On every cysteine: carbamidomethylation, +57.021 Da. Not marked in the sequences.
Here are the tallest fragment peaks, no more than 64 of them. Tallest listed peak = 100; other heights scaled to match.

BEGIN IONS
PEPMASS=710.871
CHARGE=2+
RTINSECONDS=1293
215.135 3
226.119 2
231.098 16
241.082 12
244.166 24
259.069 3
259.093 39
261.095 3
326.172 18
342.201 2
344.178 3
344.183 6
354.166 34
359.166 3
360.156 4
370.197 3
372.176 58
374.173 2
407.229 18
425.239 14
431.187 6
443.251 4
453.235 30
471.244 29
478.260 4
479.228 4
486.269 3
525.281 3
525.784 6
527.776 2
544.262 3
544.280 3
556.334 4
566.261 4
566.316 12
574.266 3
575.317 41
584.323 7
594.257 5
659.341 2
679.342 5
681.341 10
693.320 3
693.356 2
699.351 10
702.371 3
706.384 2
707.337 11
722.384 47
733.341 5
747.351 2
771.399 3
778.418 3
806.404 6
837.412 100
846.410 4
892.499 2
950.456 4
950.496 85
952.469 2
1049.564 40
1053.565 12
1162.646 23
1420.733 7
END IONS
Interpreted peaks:
  244.166 y2 +PK
  407.229 y3 +Y
  478.260 y4 +A
  575.317 y5 +P
  722.384 y6 +F
  837.412 y7 +D
  950.496 y8 +L
  1049.564 y9 +V
  525.281 y9++
  1162.646 y10 +I
  259.093 b2 +EE
  372.176 b3 +I
  471.244 b4 +V
  584.323 b5 +L
  699.351 b6 +D
  241.082 b2-H2O
  354.166 b3-H2O
  453.235 b4-H2O
  566.316 b5-H2O
  681.341 b6-H2O
  231.098 a2
  344.183 a3
  443.251 a4
  556.334 a5
  1420.733 precursor
  342.201 int. EIV
  360.156 int. DFP
  479.228 int. FPAY
Sequence: EEIVLDFPAYPK
How sure: 0.99
Mods: none
Formula: C68H101N13O20
Theoretical neutral mass: 1419.7286 Da
Matched intensity: 81%
Backbone bonds with an ion: 9 of 11
Neutral mass: 1419.727 Da

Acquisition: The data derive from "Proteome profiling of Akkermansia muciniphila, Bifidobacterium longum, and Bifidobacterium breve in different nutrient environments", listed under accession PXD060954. The material is from Akkermansia muciniphila ATCC BAA-835. Recorded for this sample: strain: ATCC BAA-835; treatment: monoculture; medium: BHI base medium; material: cell pellet; time: 24 h. Digestion of the proteins employed trypsin. Instrument for these spectra: timsTOF Pro.